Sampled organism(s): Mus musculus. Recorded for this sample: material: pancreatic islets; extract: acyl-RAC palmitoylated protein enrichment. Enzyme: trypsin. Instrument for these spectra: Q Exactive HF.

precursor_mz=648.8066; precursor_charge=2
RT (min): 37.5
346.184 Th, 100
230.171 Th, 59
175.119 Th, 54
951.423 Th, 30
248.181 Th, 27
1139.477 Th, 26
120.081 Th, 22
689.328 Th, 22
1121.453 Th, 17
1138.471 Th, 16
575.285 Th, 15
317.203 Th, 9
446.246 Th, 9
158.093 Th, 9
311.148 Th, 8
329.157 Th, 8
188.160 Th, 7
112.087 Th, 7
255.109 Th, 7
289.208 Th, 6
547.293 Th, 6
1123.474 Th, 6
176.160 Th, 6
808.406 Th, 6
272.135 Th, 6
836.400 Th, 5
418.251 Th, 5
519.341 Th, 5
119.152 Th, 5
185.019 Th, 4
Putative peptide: (+229.16)-SEENFDGNR (99%)
Modifications: a TMT 6/10/11-plex tag on the N-terminus; Monoisotopic mass: 1295.5945 Da; Precursor error: +3.2 ppm; Share of listed intensity explained: 74%; Cleavages seen: 7 of 8; Source protein: Carboxypeptidase B (Cpb1, B2RS76)
Fragment ions: y3 (346.18) | intact tag (230.17) | y1 (175.12) | b6 (951.42) | immonium F (120.08) | b4 (689.33) | b3 (575.29) | b1 (317.20) | b2 (446.25) | y1-NH3 (158.09) | y3-NH3 (329.16) | immonium R-NH3 (112.09) | a1 (289.21) | a3 (547.29) | a5 (808.41) | y2-NH3 (272.14) | b5 (836.40) | a2 (418.25)